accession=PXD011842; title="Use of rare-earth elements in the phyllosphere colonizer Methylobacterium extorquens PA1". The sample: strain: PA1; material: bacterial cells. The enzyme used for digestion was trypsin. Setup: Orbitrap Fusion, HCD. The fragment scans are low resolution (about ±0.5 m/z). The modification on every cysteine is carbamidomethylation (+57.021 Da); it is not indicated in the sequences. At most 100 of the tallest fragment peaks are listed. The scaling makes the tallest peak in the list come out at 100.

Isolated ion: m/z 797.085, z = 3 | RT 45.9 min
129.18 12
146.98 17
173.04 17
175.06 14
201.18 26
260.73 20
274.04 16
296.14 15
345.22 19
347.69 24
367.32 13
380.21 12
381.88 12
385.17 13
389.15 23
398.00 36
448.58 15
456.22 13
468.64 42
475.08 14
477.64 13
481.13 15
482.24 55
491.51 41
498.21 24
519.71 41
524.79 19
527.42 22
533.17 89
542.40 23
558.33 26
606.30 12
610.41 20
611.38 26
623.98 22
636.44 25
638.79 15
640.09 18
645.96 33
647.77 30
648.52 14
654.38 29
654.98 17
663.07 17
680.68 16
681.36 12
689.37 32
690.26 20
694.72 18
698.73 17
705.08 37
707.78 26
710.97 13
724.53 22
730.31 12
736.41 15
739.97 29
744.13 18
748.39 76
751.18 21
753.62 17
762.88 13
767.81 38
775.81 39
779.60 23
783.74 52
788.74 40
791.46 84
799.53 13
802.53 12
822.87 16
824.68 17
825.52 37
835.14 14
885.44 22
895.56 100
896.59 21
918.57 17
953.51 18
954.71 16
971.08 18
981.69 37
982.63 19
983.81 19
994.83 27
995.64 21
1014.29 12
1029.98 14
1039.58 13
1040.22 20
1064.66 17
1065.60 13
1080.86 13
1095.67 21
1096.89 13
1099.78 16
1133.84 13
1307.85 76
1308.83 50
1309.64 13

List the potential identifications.
LRGETHTWTPDTVATLQHAVR
Confidence: high

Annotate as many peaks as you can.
[(175.06, "y1"), (345.22, "y3"), (448.58, "y8 2+"), (456.22, "b4"), (482.24, "y4"), (491.51, "b8 2+"), (610.41, "y5"), (647.77, "b11 2+"), (654.38, "y12 2+"), (698.73, "b12 2+"), (705.08, "y13 2+"), (783.74, "b14 2+"), (791.46, "precursor-H2O 3+"), (824.68, "y7"), (895.56, "y8"), (896.59, "y8 isotope"), (981.69, "b8"), (982.63, "b8 isotope"), (994.83, "y9"), (995.64, "y9 isotope"), (1064.66, "b9-H2O"), (1065.60, "b9-H2O isotope"), (1095.67, "y10"), (1307.85, "y12"), (1308.83, "y12 isotope")]